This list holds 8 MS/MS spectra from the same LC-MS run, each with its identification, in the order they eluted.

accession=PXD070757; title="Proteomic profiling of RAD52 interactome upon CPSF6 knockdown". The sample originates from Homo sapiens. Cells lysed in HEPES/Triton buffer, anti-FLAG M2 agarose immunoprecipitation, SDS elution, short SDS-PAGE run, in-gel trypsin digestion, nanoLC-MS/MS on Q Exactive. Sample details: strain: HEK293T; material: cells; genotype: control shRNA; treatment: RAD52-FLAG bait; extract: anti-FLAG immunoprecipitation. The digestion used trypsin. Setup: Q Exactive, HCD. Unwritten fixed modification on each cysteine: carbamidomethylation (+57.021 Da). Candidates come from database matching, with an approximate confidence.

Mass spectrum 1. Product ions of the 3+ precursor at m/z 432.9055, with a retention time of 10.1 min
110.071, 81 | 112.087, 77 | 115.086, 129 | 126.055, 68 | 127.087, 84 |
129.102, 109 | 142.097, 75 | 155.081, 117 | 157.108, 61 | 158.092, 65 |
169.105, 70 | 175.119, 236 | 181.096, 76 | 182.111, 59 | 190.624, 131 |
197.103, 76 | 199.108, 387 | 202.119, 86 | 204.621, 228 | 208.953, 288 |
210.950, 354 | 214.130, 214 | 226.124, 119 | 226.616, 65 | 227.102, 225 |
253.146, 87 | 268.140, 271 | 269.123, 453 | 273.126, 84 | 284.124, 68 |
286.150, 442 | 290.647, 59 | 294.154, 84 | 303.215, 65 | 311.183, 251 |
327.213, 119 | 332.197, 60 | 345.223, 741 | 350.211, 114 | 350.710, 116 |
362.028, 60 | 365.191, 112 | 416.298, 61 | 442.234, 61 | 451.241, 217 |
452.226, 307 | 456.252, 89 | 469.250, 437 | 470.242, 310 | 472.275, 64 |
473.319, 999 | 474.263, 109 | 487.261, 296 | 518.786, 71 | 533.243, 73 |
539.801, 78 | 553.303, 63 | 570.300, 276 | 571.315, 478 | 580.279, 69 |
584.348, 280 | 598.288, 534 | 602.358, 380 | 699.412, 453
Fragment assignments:
303.215  y2 +RK
416.298  y3 +L
473.319  y4 +G
602.358  y5 +E
699.412  y6 +P
350.211  y6^2+
286.150  b2 +ER
470.242  b4 +PS
598.288  b5 +Q
129.102  y1-18
584.348  y5-18
268.140  b2-18
269.123  b2-17
365.191  b3-18
452.226  b4-18
226.616  b4-18^2+
580.279  b5-18
290.647  b5-18^2+
570.300  a5
199.108  PE-28 internal
227.102  PE internal
284.124  PEG internal
327.213  GLR internal
469.250  RPSQ internal
112.087  R-17 immonium
What it could be:
  ERPSQPEGLRK | confident, 99%
Mods: none
Chemical formula: C54H93N19O18
Theoretical neutral mass: 1295.6946 Da
Intensity explained: 54%
Source protein: Eukaryotic translation initiation factor 4 gamma 1 (EIF4G1, Q04637)
Location: 1196-1206
Precursor neutral mass: 1295.695 Da
Order not fixed by the main ion series: E1-R2, P3-S4, R10-K11

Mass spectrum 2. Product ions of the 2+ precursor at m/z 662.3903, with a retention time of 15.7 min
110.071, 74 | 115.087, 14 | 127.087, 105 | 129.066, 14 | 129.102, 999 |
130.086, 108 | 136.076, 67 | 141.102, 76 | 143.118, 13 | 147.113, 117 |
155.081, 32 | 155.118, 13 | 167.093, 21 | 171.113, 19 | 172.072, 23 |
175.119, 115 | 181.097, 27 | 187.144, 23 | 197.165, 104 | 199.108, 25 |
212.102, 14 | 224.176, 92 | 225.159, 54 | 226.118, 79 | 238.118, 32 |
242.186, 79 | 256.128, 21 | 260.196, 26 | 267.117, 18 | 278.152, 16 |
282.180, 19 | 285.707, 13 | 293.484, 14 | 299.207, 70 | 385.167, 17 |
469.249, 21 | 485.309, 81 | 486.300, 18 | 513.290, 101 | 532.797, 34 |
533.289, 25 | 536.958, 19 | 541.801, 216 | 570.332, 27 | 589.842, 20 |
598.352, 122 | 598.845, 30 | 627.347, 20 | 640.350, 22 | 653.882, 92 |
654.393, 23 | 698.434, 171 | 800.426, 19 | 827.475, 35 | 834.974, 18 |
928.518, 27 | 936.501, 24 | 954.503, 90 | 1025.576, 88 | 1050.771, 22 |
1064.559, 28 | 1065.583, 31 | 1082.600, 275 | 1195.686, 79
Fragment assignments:
147.113  y1 +K
260.196  y2 +L
485.309  y4 +PQ
698.434  y6 +GR
827.475  y7 +E
928.518  y8 +T
1025.576  y9 +P
513.290  y9^2+
1082.600  y10 +G
541.801  y10^2+
1195.686  y11 +L
598.352  y11^2+
242.186  b2 +KL
299.207  b3 +G
532.797  b10^2+
129.102  y1-18
130.086  y1-17
1065.583  y10-17
533.289  y10-17^2+
224.176  b2-18
225.159  b2-17
282.180  b3-17
653.882  precursor-17^2+
127.087  GP-28 internal
143.118  LG-28 internal
155.081  GP internal
171.113  LG internal
181.097  PT-18 internal
199.108  PT internal
226.118  PQ internal
238.118  GPT-18 internal
256.128  GPT internal
What it could be:
  KLGPTEGRPQLK | confident, 99%
Mods: none
Chemical formula: C58H102N18O17
Theoretical neutral mass: 1322.7670 Da
Intensity explained: 76%
Source protein: Small ribosomal subunit protein uS12m (MRPS12, O15235)
Location: 48-59
Precursor neutral mass: 1322.766 Da
Order not fixed by the main ion series: G7-R8, P9-Q10

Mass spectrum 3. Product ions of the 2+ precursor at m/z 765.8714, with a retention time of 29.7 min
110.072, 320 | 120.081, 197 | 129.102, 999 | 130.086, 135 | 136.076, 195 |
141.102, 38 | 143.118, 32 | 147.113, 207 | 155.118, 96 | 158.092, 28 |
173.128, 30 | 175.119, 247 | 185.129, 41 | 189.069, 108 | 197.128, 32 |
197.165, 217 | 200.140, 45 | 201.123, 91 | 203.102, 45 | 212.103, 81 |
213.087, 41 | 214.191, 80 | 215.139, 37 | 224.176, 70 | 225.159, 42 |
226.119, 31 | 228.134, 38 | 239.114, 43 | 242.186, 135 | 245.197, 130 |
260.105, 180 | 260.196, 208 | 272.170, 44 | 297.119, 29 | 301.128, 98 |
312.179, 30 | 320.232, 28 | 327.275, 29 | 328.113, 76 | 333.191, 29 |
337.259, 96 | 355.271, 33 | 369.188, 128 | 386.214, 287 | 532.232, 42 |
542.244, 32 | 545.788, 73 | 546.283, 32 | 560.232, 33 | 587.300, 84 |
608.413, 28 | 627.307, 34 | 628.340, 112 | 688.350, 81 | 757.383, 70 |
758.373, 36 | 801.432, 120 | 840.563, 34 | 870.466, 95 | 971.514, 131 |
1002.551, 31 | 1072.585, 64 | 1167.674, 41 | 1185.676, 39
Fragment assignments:
175.119  y1 +R
386.214  y3 +PN
628.340  y5 +LE
757.383  y6 +E
870.466  y7 +I
971.514  y8 +T
189.069  b2 +MG
260.105  b3 +A
560.232  b5 +YH
158.092  y1-17
369.188  y3-17
545.788  y9-18^2+
546.283  y9-17^2+
532.232  a5
110.072  H immonium
136.076  Y immonium
What it could be:
  MGAYHTIELEPNR | confident, 99%
Mods: none
Chemical formula: C66H103N19O21S
Theoretical neutral mass: 1529.7297 Da
Intensity explained: 33%
Source protein: Protein pelota homolog (PELO, Q9BRX2)
Location: 96-108
Precursor neutral mass: 1529.728 Da
Order not fixed by the main ion series: M1-G2, Y4-H5, L9-E10, P11-N12

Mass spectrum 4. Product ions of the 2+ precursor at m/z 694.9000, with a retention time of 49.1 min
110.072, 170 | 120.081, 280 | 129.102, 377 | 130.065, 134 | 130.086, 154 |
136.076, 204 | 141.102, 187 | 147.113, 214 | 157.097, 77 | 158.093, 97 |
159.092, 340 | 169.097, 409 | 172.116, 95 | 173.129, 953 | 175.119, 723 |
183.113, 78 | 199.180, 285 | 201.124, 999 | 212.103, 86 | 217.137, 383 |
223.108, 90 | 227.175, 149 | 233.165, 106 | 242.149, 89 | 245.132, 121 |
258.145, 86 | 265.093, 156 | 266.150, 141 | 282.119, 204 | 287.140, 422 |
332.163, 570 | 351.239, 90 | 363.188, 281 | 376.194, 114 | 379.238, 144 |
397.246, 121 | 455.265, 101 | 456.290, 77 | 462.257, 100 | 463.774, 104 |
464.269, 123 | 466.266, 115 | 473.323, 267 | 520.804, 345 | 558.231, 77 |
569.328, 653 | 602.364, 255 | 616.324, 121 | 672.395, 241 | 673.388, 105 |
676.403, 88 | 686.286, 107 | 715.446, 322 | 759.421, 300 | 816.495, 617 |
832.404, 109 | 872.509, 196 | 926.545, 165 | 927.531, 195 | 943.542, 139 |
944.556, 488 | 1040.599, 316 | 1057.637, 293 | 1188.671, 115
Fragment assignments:
175.119  y1 +R
473.323  y4 +AVK
602.364  y5 +E
715.446  y6 +L
816.495  y7 +T
944.556  y8 +Q
1057.637  y9 +I
1188.671  y10 +M
201.124  b2 +SL
332.163  b3 +M
158.093  y1-17
456.290  y4-17
926.545  y8-18
927.531  y8-17
463.774  y8-18^2+
464.269  y8-17^2+
520.804  y9-17^2+
183.113  b2-18
173.129  a2
217.137  LM-28 internal
242.149  IQ internal
245.132  LM internal
What it could be:
  SLMIQTLEAVKR | confident, 99%
Mods: none
Chemical formula: C60H109N17O18S
Theoretical neutral mass: 1387.7857 Da
Intensity explained: 48%
Source protein: Small ribosomal subunit protein uS7m (MRPS7, Q9Y2R9)
Location: 109-120
Precursor neutral mass: 1387.785 Da
Order not fixed by the main ion series: S1-L2, A9-K11
Likely co-fragmented peptide: YSPPAISPLVSEK, charge 2, m/z 694.38; its peaks: y1 147.113, y3 363.188, y4 462.257, y6 672.395, y7 759.421, y8 872.509, y9 943.542, y10 1040.599

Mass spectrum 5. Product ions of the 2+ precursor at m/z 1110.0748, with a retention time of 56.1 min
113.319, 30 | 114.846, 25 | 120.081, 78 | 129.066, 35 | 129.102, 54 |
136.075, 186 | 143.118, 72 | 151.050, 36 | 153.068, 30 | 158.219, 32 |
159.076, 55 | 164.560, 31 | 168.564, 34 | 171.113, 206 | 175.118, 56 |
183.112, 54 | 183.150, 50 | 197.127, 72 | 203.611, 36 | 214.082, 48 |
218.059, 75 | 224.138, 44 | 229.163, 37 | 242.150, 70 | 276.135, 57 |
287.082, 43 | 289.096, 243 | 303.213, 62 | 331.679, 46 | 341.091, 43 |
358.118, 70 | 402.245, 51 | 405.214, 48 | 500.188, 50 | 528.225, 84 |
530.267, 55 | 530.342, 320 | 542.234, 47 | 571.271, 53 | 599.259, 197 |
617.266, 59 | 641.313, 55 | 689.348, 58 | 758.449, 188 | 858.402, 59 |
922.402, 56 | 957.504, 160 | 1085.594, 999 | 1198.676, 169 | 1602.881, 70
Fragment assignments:
303.213  y2 +RK
530.342  y4 +QV
758.449  y6 +LD
1085.594  y9 +PTE
1198.676  y10 +I
1602.881  y13 +IQY
171.113  b2 +VA
242.150  b3 +A
617.266  b7
129.102  y1-18
224.138  b3-18
528.225  b6-18
599.259  b7-18
143.118  a2
129.066  GA internal
159.076  AS internal
218.059  CG internal
289.096  CGA internal
405.214  IQY internal
136.075  Y immonium
What it could be:
  VAASCGAIQYIPTELDQVRK | fairly confident, 90%
Mods: only the fixed ones
Chemical formula: C96H159N27O31S
Theoretical neutral mass: 2218.1416 Da
Intensity explained: 68%
Source protein: Eukaryotic translation initiation factor 3 subunit M (EIF3M, Q7L2H7)
Location: 130-149
Precursor neutral mass: 2218.135 Da
Order not fixed by the main ion series: V1-A2, S4-A7, I8-Y10, P12-E14, L15-D16, Q17-V18, R19-K20

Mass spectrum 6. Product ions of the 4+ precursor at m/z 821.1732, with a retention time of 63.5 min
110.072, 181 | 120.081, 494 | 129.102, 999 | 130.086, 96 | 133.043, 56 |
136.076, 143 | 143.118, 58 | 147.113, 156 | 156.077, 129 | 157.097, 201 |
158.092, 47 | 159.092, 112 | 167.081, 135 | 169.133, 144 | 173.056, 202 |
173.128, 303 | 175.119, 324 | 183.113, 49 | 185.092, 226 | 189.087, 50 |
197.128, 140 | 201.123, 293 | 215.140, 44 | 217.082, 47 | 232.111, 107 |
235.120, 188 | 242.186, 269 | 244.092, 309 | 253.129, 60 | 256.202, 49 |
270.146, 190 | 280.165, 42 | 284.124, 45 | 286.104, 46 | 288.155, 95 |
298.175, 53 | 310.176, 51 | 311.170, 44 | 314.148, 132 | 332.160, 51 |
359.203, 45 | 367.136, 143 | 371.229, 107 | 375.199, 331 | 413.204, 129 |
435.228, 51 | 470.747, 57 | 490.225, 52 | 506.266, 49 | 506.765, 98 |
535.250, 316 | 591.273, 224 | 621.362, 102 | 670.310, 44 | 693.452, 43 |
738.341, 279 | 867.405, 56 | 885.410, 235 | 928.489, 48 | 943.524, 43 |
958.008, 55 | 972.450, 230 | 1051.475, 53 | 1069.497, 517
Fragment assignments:
175.119  y1 +R
375.199  y3 +AE
490.225  y4 +D
591.273  y5 +T
738.341  y6 +F
885.410  y7 +F
972.450  y8 +S
1069.497  y9 +P
535.250  y9^2+
242.186  b2 +LK
371.229  b3 +E
158.092  y1-17
867.405  y7-18
1051.475  y9-18
280.165  PVT-18 internal
298.175  PVT internal
314.148  PSF-18 internal
332.160  PSF internal
413.204  PVTD internal
120.081  F immonium
133.043  C(cam) immonium
What it could be:
  LKETAENSLKKPVTDCVISVPSFFTDAER | fairly confident, 90%
Mods: only the fixed ones
Chemical formula: C144H233N37O48S
Theoretical neutral mass: 3280.6649 Da
Intensity explained: 41%
Source protein: Heat shock protein 105 kDa (HSPH1, Q92598)
Location: 125-153
Precursor neutral mass: 3280.664 Da
Order not fixed by the main ion series: L1-K2, T4-V20, A27-E28

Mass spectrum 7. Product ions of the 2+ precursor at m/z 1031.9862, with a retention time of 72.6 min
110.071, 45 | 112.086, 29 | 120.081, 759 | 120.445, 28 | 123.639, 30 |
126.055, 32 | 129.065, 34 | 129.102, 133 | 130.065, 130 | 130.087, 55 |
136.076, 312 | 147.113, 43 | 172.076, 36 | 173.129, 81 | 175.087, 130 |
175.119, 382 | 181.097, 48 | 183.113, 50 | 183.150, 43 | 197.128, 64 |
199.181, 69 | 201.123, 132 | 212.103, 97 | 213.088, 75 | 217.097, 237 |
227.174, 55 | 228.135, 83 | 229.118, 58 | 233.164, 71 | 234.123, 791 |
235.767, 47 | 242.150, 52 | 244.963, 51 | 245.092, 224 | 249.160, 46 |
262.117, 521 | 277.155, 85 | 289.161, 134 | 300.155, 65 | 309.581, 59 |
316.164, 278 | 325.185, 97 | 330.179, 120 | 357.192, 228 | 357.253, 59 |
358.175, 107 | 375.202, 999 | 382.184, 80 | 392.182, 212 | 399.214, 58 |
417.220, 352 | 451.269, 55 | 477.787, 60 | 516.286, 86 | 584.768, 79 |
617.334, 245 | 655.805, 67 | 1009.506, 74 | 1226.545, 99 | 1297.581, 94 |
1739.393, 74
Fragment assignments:
175.119  y1 +R
289.161  y2 +N
417.220  y3 +Q
516.286  y4 +V
617.334  y5 +T
1009.506  y9
1226.545  y11 +GC
1297.581  y12 +A
262.117  b2 +NF
375.202  b3 +L
245.092  b2-17
357.192  b3-18
358.175  b3-17
234.123  a2
129.065  AG internal
173.129  TV-28 internal
183.113  TV-18 internal
201.123  TV internal
228.135  VQ internal
229.118  DI internal
242.150  IAG internal
249.160  LY-28 internal
277.155  LY internal
300.155  DIA internal
392.182  LYD internal
112.086  R-17 immonium
120.081  F immonium
136.076  Y immonium
What it could be:
  NFLYDIAGCSGTFTVQNR | confident, 99%
Mods: only the fixed ones
Chemical formula: C90H135N25O29S
Theoretical neutral mass: 2061.9578 Da
Intensity explained: 71%
Source protein: GMP synthase [glutamine-hydrolyzing] (GMPS, P49915)
Location: 205-222
Precursor neutral mass: 2061.958 Da
Order not fixed by the main ion series: N1-F2, Y4-I6, G8-C9, S10-F13

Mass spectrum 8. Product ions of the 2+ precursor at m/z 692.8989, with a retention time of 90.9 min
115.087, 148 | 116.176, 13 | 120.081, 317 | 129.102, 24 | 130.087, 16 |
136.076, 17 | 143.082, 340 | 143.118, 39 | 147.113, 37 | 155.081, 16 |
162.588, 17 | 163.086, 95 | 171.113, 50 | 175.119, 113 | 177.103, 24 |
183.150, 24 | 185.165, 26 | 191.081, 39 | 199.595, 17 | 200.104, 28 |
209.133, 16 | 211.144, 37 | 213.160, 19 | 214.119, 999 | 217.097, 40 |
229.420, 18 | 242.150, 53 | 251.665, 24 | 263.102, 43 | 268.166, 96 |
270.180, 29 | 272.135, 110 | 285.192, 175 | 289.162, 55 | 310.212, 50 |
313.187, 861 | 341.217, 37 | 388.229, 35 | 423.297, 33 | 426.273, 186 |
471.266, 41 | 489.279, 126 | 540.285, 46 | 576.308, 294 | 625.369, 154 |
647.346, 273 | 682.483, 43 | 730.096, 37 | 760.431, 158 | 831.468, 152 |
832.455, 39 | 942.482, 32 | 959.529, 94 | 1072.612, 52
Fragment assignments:
175.119  y1 +R
959.529  y8
1072.612  y9 +I
171.113  b2 +VA
242.150  b3 +A
313.187  b4 +A
426.273  b5 +I
471.266  y8-18^2+
143.118  a2
285.192  a4
214.119  AAA internal
What it could be:
  VAAAITKNNDLVR | fairly confident, 90%
Mods: none
Chemical formula: C59H105N19O19
Theoretical neutral mass: 1383.7834 Da
Intensity explained: 45%
Source protein: Tropomodulin-2 (TMOD2, Q9NZR1)
Location: 330-342
Precursor neutral mass: 1383.783 Da
Order not fixed by the main ion series: V1-A2, T6-V12